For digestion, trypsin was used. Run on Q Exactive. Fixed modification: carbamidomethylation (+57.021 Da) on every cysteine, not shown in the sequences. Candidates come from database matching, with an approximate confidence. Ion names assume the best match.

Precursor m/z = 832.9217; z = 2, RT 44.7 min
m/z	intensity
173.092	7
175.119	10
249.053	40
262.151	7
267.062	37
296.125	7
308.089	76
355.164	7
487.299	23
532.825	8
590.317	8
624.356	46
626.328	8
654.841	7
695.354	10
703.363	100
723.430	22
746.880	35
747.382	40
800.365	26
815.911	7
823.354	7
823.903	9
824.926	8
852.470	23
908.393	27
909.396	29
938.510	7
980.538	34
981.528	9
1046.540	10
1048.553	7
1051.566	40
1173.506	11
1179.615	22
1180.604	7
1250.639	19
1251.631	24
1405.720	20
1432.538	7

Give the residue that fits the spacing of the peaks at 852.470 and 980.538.
Spacing 128.068 -> glutamine (Q), residue mass 128.059.

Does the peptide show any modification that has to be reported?
No modification to report.

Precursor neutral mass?
1663.829 Da; that is (m/z − 1.00728) times 2.

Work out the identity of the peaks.
- y12++, 703.363
- y5, 624.356
- y13++ isotope, 747.382
- y9, 1051.566
- y13++, 746.880
- y8, 980.538
- y4, 487.299
- y7, 852.470
- y10, 1179.615
- y6, 723.430
- y12, 1405.720
- y1, 175.119
- y10++, 590.317
- int. PEQ, 355.164
- y11++, 654.841
- b2, 173.092

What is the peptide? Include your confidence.
#1 TASPEQAQEVHAQLR (99%)

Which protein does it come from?
Triosephosphate isomerase (A0A4D5S3E7, Ixodes scapularis), residues 249 to 263.

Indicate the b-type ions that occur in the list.
b2.